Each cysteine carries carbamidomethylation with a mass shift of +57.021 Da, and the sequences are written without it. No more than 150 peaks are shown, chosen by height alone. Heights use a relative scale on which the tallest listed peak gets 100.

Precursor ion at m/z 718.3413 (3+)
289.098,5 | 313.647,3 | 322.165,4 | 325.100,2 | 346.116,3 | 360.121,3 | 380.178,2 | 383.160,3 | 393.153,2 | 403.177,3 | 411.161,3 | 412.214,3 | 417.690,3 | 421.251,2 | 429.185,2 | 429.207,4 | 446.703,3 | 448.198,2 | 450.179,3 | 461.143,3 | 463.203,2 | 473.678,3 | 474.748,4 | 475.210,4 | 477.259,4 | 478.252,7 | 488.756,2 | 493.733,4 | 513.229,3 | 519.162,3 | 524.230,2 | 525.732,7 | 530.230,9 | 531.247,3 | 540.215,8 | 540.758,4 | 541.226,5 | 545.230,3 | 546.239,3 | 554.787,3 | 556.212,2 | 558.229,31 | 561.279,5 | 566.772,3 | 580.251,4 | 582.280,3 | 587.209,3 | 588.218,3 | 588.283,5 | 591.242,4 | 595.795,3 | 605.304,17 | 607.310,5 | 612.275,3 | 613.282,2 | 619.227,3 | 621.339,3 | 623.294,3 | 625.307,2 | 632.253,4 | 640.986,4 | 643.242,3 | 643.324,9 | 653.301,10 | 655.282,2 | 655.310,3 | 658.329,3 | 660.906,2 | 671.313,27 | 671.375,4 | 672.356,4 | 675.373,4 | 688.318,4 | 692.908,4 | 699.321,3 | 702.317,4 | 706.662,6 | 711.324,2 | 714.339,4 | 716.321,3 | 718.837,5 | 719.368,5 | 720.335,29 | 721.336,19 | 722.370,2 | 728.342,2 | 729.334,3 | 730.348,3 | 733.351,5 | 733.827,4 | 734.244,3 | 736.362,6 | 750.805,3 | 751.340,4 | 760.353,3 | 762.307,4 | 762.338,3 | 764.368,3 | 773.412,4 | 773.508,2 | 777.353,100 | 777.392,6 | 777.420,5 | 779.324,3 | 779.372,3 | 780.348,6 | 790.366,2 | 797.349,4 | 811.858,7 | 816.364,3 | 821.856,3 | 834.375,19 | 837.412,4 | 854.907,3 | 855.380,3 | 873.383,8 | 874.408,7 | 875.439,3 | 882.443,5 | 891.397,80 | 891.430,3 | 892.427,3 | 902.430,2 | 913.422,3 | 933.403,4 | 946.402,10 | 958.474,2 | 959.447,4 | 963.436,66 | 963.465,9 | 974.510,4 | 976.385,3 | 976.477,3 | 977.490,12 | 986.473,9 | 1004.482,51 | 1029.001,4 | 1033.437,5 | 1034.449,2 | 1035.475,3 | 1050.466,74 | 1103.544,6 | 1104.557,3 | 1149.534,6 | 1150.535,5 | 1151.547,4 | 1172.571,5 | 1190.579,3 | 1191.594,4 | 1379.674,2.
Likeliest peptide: EGSHFIYGIVSWGDQCGLK (prob. 99%)
Modifications: only the fixed ones; Formula: C97H141N25O29S; Error: -1.3 ppm; Explained intensity: 62%; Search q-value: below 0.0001; Observed mass: 2152.002 Da; Order not fixed by the main ion series: E1-H4, Q15-K19
Fragment matches:
| m/z | ion |
|---|---|
| 605.30 | y5 |
| 720.34 | y6 |
| 777.35 | y7 |
| 963.44 | y8 |
| 1050.47 | y9 |
| 525.73 | y9^2 |
| 1149.53 | y10 |
| 411.16 | b4 |
| 558.23 | b5 |
| 671.31 | b6 |
| 834.38 | b7 |
| 417.69 | b7^2 |
| 891.40 | b8 |
| 1004.48 | b9 |
| 1103.54 | b10 |
| 1190.58 | b11 |
| 595.80 | b11^2 |
| 588.28 | y5-17 |
| 702.32 | y6-18 |
| 380.18 | y7-18^2 |
| 946.40 | y8-17 |
| 1033.44 | y9-17 |
| 623.29 | y11-17^2 |
| 393.15 | b4-18 |
| 540.22 | b5-18 |
| 653.30 | b6-18 |
| 816.36 | b7-18 |
| 873.38 | b8-18 |
| 986.47 | b9-18 |
| 1172.57 | b11-18 |
| 289.10 | internal-QC |
| 346.12 | internal-QCG |
| 429.19 | internal-GSHF |
| 461.14 | internal-GDQC |
| 561.28 | internal-HFIY |
| 721.34 | y6 13C |
| 1034.45 | y9-17 13C |
| 1104.56 | b10 13C |
| 1150.54 | y10 13C |
| 1151.55 | y10 13C2 |

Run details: Proteins were subjected to digestion with trypsin. Which instrument? timsTOF Pro.